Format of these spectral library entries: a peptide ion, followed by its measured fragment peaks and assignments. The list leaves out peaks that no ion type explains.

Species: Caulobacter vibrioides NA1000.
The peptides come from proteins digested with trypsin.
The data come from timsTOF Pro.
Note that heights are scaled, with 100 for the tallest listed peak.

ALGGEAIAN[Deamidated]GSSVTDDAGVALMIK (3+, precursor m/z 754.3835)
284.194, 14 = internal-VAL / 332.109, 26 = internal-TDD / 391.238, 24 = y3 / 471.255, 19 = a6 / 499.251, 22 = b6 / 504.319, 50 = y4 / 575.356, 54 = y5 / 584.342, 21 = a7 / 612.334, 86 = b7 / 674.430, 18 = y6 /
683.375, 49 = b8 / 731.449, 93 = y7 / 802.490, 53 = y8 / 825.396, 18 = y17 2+ / 917.512, 38 = y9 / 1011.478, 38 = b12-H2O / 1029.473, 20 = b12 / 1032.537, 77 = y10 / 1133.584, 100 = y11
Confidence: 90%

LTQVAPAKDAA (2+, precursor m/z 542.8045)
240.134, 3 = internal-APA / 297.191, 13 = internal-PAK / 325.188, 25 = b3-H2O / 343.200, 10 = b3 / 368.230, 4 = internal-APAK / 386.204, 3 = y4-H2O / 404.211, 7 = y4 / 414.272, 4 = a4 / 442.263, 10 = b4 / 475.253, 4 = y5 /
483.258, 26 = internal-PAKDA / 513.301, 9 = b5 / 533.798, 3 = p-H2O 2+ / 554.298, 12 = y6-H2O / 572.305, 100 = y6 / 643.342, 47 = y7 / 742.413, 26 = y8 / 852.447, 13 = y9-H2O / 853.447, 34 = y9-NH3 / 870.465, 9 = y9 /
971.529, 4 = y10
Confidence: 99%